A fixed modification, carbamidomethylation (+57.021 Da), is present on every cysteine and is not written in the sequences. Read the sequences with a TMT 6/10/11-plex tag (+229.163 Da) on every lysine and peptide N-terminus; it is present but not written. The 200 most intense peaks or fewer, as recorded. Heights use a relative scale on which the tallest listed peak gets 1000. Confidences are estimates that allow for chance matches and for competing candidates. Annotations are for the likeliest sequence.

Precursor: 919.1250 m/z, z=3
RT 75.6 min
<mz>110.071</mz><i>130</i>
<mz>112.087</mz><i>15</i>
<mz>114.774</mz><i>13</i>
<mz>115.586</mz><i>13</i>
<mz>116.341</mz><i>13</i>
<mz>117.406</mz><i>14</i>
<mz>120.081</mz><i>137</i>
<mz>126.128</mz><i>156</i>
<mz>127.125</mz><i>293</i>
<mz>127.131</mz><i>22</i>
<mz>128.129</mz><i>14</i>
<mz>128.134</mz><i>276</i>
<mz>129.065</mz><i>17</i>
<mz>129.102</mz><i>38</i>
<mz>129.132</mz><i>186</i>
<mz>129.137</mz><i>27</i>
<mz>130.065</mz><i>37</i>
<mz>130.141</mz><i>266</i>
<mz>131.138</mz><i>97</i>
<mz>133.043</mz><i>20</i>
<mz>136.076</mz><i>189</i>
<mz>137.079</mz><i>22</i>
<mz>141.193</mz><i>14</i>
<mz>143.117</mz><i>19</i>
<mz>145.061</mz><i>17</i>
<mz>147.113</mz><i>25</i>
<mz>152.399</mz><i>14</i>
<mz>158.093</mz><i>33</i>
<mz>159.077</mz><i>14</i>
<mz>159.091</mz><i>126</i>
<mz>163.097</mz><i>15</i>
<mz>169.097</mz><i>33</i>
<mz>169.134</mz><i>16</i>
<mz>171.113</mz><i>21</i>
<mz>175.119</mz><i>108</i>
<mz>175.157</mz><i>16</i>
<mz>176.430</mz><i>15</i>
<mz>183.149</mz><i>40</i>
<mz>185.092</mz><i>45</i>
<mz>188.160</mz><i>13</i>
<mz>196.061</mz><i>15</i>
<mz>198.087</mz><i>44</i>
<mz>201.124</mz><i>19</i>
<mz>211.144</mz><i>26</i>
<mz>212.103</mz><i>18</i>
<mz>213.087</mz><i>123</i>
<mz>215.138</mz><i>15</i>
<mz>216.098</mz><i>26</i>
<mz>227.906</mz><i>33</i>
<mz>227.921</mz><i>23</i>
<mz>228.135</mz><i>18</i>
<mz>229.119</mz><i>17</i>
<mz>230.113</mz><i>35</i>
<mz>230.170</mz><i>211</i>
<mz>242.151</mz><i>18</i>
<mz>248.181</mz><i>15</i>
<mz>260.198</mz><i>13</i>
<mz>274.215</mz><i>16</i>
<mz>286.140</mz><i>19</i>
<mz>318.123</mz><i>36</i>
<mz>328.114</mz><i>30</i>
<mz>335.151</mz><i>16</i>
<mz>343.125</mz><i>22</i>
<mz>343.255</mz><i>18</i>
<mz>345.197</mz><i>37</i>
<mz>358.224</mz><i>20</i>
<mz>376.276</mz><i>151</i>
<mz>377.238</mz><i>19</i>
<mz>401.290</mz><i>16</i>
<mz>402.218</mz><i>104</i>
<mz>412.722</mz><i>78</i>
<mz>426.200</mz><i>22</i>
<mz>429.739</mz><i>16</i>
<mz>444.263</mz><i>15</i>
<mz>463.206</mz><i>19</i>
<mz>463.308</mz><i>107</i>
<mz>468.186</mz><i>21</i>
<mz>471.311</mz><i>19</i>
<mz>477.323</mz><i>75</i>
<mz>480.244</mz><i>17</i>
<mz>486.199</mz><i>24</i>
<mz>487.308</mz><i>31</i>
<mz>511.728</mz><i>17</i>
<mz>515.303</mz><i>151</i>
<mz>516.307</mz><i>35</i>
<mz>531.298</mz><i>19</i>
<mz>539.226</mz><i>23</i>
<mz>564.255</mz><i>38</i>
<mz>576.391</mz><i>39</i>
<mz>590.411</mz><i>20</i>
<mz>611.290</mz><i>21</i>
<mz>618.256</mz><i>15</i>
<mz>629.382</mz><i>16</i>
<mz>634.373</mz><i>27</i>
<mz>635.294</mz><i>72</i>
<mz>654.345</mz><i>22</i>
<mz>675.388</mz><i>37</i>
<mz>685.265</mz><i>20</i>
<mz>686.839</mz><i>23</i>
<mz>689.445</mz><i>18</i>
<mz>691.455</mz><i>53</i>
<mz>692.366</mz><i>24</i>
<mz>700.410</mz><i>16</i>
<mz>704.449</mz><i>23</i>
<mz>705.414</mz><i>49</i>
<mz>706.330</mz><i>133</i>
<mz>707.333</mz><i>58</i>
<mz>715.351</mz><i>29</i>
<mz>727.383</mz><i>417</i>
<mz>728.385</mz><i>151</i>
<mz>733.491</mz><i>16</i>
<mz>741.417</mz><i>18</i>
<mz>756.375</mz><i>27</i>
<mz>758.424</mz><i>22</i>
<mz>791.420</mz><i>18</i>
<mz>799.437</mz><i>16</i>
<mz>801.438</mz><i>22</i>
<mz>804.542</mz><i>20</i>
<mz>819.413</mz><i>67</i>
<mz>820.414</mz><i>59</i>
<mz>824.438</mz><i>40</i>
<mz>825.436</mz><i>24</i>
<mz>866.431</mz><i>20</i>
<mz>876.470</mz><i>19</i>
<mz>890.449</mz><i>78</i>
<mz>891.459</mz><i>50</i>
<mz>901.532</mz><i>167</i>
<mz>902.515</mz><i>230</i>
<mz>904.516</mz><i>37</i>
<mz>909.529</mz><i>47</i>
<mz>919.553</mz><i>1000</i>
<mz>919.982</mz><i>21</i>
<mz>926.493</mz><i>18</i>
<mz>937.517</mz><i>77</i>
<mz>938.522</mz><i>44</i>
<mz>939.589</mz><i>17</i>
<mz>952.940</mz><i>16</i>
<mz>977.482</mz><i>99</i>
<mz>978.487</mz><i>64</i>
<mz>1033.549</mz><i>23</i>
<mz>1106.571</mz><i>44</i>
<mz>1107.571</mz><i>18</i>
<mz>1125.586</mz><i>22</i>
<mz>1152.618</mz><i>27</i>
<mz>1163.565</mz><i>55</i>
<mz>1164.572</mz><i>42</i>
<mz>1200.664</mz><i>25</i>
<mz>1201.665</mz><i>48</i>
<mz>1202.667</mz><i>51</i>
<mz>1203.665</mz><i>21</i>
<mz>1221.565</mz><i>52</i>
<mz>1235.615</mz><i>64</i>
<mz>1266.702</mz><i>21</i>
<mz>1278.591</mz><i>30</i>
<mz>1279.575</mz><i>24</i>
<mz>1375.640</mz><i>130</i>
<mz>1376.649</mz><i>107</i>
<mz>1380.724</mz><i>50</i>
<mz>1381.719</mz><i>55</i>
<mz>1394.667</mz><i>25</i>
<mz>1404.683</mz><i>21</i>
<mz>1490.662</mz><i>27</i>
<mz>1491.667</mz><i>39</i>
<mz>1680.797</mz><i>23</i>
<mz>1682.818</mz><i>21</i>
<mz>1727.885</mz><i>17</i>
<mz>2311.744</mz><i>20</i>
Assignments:
175.119: y1
335.151: y2
463.206: y3
564.255: y4
635.294: y5
706.330: y6
819.413: y7
890.449: y8
977.482: y9
1163.565: y10
1278.591: y11
1375.640: y12
1490.662: y13
402.218: b2
515.303: b3
727.383: b5
824.438: b6
937.517: b7
1152.618: b10
1380.724: b12
158.093: y1-NH3
318.123: y2-NH3
480.244: y9-H2O++
487.308: a3
909.529: a7
198.087: int GTG-H2O
216.098: int GTG
286.140: int GLD
328.114: int DPD
486.199: int PDWS
112.087: R-NH3 immonium
133.043: C(cam) immonium
159.091: W immonium
230.170: intact tag
126.128: tag reporter
127.125: tag reporter
127.131: tag reporter
128.129: tag reporter
128.134: tag reporter
129.132: tag reporter
129.137: tag reporter
130.141: tag reporter
131.138: tag reporter
516.307: b3 M+1
707.333: y6 M+1
728.385: b5 M+1
820.414: y7 M+1
825.436: b6 M+1
891.459: y8 M+1
938.522: b7 M+1
978.487: y9 M+1
1164.572: y10 M+1
1376.649: y12 M+1
1381.719: b12 M+1
1491.667: y13 M+1
Peptide: GDLPDPIGTGLDPDWSAIAATQCR (prob. 0.99)
Theoretical neutral mass: 2754.3486 Da
Share of listed intensity explained: 49%
Observed mass: 2754.353 Da
Order not fixed by the main ion series: G1-D2, P4-D5, G8-G10

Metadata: The sample analysed here came from Homo sapiens. The sample was digested using trypsin. Which fragmentation method? HCD.